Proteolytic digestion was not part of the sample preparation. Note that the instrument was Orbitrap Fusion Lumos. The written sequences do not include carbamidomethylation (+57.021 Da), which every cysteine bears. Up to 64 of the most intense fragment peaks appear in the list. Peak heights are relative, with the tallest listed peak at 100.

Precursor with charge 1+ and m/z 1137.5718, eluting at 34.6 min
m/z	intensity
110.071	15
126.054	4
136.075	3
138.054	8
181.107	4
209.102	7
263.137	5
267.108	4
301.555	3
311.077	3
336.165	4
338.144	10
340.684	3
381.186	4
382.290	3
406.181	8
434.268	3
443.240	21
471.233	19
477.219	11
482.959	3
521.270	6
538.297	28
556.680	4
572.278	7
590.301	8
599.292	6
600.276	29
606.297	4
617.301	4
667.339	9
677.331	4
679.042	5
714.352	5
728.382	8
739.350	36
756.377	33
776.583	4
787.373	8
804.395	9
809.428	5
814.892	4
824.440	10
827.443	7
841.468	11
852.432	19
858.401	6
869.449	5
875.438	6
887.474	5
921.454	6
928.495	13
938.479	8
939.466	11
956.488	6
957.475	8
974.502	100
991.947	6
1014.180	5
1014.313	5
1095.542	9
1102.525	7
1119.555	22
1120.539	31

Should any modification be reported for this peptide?
No, none.

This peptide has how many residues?
Residues: 9.

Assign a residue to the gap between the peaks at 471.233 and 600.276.
The step is 129.043; glutamate (E) has residue mass 129.043 and matches it.

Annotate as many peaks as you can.
538.297 (y4) | 667.339 (y5) | 804.395 (y6) | 875.438 (y7) | 974.502 (y8) | 263.137 (b2) | 471.233 (b4) | 600.276 (b5) | 756.377 (b6) | 869.449 (b7) | 956.488 (b8) | 521.270 (y4-NH3) | 787.373 (y6-NH3) | 858.401 (y7-NH3) | 957.475 (y8-NH3) | 739.350 (b6-NH3) | 852.432 (b7-NH3) | 938.479 (b8-H2O) | 939.466 (b8-NH3) | 443.240 (a4) | 572.278 (a5) | 728.382 (a6) | 841.468 (a7) | 928.495 (a8) | 1119.555 (p-H2O) | 1120.539 (p-NH3) | 181.107 (int AH-CO) | 209.102 (int AH) | 267.108 (int HE) | 338.144 (int AHE) | 110.071 (H immonium) | 136.075 (Y immonium)

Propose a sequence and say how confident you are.
* YVAHERLSY 99%

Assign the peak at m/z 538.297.
For m/z 538.297, the assignment is y4: the last 4 residues (RLSY), charge 1+.

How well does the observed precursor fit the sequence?
That is an error of +2.7 ppm, since the calculated m/z is 1137.5687.